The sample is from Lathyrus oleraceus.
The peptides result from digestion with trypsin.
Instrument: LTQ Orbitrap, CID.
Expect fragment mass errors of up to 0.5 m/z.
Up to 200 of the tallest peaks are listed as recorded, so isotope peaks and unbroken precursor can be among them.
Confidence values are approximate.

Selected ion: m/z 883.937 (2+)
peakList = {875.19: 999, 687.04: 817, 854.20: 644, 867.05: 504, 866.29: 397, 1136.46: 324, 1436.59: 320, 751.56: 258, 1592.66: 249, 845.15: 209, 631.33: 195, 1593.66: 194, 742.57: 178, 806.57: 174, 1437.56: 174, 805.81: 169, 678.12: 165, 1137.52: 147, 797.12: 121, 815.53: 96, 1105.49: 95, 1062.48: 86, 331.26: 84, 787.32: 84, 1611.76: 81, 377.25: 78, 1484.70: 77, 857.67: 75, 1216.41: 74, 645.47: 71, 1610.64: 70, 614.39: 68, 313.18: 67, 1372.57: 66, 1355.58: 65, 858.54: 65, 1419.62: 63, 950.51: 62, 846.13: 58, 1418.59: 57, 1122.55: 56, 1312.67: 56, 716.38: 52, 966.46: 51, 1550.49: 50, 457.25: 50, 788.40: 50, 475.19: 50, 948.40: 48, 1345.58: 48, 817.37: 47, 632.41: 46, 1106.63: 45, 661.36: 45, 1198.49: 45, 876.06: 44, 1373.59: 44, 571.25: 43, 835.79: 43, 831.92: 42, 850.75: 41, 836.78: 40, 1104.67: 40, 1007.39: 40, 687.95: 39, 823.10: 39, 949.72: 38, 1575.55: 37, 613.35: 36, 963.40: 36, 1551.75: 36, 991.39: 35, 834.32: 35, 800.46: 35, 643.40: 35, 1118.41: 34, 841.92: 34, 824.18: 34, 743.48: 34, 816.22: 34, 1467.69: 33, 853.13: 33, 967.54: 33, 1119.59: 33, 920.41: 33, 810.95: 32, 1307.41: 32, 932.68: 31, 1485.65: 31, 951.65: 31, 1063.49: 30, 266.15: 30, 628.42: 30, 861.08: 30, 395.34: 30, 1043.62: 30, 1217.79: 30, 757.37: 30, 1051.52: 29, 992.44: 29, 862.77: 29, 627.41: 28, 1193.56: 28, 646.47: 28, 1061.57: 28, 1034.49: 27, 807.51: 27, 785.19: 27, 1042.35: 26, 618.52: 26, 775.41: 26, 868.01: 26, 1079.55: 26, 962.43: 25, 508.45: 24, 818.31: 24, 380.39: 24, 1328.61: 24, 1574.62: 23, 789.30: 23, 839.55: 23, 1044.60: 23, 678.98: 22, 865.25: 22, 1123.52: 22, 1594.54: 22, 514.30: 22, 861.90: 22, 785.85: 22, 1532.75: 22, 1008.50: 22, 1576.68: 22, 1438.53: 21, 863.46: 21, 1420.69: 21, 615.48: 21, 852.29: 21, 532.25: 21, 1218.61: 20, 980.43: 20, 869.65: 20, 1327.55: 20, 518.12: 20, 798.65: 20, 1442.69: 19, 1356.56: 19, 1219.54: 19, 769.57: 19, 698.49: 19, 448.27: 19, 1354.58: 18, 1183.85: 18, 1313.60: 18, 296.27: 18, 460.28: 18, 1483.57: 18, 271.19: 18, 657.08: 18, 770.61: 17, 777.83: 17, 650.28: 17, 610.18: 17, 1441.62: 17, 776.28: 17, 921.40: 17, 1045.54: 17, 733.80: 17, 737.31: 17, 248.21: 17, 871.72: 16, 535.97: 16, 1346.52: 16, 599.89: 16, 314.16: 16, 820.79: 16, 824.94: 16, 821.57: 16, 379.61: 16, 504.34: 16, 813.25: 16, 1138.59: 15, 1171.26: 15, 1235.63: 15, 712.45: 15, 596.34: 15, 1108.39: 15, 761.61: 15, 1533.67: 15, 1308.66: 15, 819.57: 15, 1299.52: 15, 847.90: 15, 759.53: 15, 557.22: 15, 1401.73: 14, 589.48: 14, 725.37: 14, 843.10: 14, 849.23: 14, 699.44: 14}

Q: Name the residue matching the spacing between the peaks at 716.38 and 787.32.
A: The gap comes to 70.94. The residue that fits is alanine (A), residue mass 71.04.

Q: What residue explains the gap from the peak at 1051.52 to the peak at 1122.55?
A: The gap comes to 71.03. The residue that fits is alanine (A), residue mass 71.04.

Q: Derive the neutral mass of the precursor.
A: 1765.859 Da, calculated as (m/z − 1.00728) × 2.

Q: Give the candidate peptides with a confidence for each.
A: HKEHIAAYGEGNERR (99%)

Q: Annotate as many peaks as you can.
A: b2 = 266.15 | y2-18 = 313.18 | y2 = 331.26 | b4 = 532.25 | y5 = 631.33 | y5 isotope = 632.41 | y12^2+ = 687.04 | b6 = 716.38 | y13-18^2+ = 742.57 | y13^2+ = 751.56 | b7 = 787.32 | b7 isotope = 788.40 | b14^2+ = 797.12 | y14-18^2+ = 806.57 | y14^2+ = 815.53 | y7 = 817.37 | y7 isotope = 818.31 | precursor-18^2+ = 875.19 | b8 = 950.51 | b8 isotope = 951.65 | y8-18 = 962.43 | y8-17 = 963.40 | b9 = 1007.39 | b9 isotope = 1008.50 | y9 = 1051.52 | y10-17 = 1105.49 | y10-17 isotope = 1106.63 | b10-18 = 1118.41 | y10 = 1122.55 | y10 isotope = 1123.52 | b10 = 1136.46 | b10 isotope = 1137.52 | b11 = 1193.56 | y12-17 = 1355.58 | y12-17 isotope = 1356.56 | y12 = 1372.57 | y12 isotope = 1373.59 | b13-18 = 1418.59 | b13-17 = 1419.62 | b13-17 isotope = 1420.69 | b13 = 1436.59 | b13 isotope = 1437.56 | b14-18 = 1574.62 | b14 = 1592.66 | b14 isotope = 1593.66 | y14-18 = 1611.76

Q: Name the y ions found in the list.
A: y2, y5, y7, y9, y10, y12, y13 and y14.

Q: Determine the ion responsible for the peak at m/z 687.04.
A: The signal at m/z 687.04 corresponds to y12^2+, namely the last 12 residues (HIAAYGEGNERR), charge 2+.

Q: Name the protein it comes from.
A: Glutamine synthetase root isozyme A (GS3A, P07694, Pisum sativum), residues 277 to 291; number of other genes with the same peptide: 2.

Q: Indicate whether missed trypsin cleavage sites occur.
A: 2; cleavage was missed after K2 and R14.